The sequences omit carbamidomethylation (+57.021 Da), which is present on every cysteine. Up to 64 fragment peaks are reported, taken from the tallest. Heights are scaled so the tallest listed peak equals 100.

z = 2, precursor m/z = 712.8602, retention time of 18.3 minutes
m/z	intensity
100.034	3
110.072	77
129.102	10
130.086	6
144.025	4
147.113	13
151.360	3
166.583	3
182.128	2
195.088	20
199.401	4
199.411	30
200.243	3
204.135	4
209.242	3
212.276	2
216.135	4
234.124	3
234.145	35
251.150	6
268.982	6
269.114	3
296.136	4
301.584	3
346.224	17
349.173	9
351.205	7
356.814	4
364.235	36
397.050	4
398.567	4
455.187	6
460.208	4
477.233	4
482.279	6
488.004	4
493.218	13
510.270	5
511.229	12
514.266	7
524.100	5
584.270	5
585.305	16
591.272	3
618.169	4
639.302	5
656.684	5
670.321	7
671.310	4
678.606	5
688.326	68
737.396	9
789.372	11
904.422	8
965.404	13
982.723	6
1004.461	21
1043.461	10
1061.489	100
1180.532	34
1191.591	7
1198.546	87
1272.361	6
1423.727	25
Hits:
1. LLHGTNTPNQDSK (99%)
Modified residues: none
Chemical formula: C59H97N19O22
Calculated monoisotopic mass: 1423.7056 Da
Explained intensity: 69%
Bond coverage: 10 of 12
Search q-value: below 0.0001
Protein: ribose-phosphate diphosphokinase (prs, A0A0B7GTB7)
Protein positions: 408-420
Neutral mass: 1423.706 Da
Fragment matches: y1 at 147.113; y2 at 234.145; y3 at 349.173; y4 at 477.233; y5 at 591.272; y6 at 688.326; y7 at 789.372; y9 at 1004.461; y10 at 1061.489; y11 at 1198.546; b3 at 364.235; b7 at 737.396; y1-H2O at 129.102; y1-NH3 at 130.086; y2-H2O at 216.135; y4-NH3 at 460.208; y6-H2O at 670.321; y11-H2O at 1180.532; b3-H2O at 346.224; int HG at 195.088; int LH at 251.150; int HGT at 296.136; int PNQD at 455.187; imm. H at 110.072

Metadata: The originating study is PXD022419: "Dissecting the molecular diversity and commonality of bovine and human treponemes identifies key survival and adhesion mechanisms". Sample conditions: organism: Treponema phagedenis; material: cell pellet. The protease used was trypsin. Analysis was carried out on Q Exactive.